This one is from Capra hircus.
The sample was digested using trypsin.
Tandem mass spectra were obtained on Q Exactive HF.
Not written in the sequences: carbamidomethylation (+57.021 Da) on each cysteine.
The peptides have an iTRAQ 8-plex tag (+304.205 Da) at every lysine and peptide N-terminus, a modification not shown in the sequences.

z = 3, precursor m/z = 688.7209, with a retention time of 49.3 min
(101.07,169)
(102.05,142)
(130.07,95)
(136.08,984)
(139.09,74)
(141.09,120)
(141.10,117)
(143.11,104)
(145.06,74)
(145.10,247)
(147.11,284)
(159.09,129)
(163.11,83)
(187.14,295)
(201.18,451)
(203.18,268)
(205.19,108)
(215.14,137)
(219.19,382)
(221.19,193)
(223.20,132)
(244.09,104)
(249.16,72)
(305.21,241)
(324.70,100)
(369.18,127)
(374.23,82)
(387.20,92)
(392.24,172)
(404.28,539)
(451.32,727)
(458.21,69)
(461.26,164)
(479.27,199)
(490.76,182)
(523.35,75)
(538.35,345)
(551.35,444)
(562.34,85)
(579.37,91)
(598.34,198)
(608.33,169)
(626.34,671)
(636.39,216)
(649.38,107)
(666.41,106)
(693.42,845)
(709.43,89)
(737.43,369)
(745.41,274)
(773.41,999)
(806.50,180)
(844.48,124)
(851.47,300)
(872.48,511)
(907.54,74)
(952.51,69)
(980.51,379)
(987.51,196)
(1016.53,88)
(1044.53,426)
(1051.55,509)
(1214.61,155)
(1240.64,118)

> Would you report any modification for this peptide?
No, there is none to report.

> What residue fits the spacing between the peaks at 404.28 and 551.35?
The difference is 147.07, which corresponds to phenylalanine (F), residue mass 147.07.

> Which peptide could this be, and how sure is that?
* VFWNEAYLAQSK (90%)

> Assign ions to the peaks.
immonium Y = 136.08, y1 = 451.32, b1 = 404.28, b6 = 1051.55, b2 = 551.35, b5 = 980.51, y2 = 538.35, b4 = 851.47, intact tag = 305.21, immonium Q = 101.07, b7 = 1214.61, immonium E = 102.05, immonium W = 159.09, y3-NH3 = 649.38, y3 = 666.41, y3-H2O^2 = 324.70, a3 = 709.43, a2 = 523.35, a5 = 952.51

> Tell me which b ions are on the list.
b1, b2, b4, b5, b6 and b7.

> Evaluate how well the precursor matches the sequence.
The mass error is +5.2 ppm, as the calculated m/z is 688.7173.